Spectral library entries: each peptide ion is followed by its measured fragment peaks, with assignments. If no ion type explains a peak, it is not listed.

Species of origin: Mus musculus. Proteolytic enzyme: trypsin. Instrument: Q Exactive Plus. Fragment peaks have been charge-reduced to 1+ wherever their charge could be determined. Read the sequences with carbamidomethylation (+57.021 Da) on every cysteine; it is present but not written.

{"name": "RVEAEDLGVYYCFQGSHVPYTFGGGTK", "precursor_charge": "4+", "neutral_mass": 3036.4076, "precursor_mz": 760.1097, "data": [[229.1193, 8, "internal VE"], [282.1213, 5, "internal GSH"], [324.1032, 6, "internal YC"], [419.2278, 13, "y5"], [487.1678, 6, "internal YYC"], [566.2979, 10, "y6"], [585.3020, 7, "b5"], [667.3448, 10, "y7"], [700.3309, 70, "b6"], [813.4140, 9, "b7"], [830.4064, 6, "y8"], [842.4397, 6, "a8"], [870.4363, 91, "b8"], [871.9055, 17, "y16++"], [909.4505, 9, "y9-H2O"], [927.4619, 100, "y9"], [941.5106, 27, "a9"], [969.5065, 47, "b9"], [1026.5381, 12, "y10"], [1104.5778, 5, "a10"], [1132.5687, 14, "b10"], [1163.5856, 8, "y11"], [1307.6460, 12, "y13"], [1417.6821, 8, "y14-H2O"], [1582.7748, 16, "y15"], [1725.7781, 5, "y16-NH3"], [1905.8669, 29, "y17"], [2068.9346, 25, "y18"], [2225.0337, 13, "y20"]]}
ID confidence: firm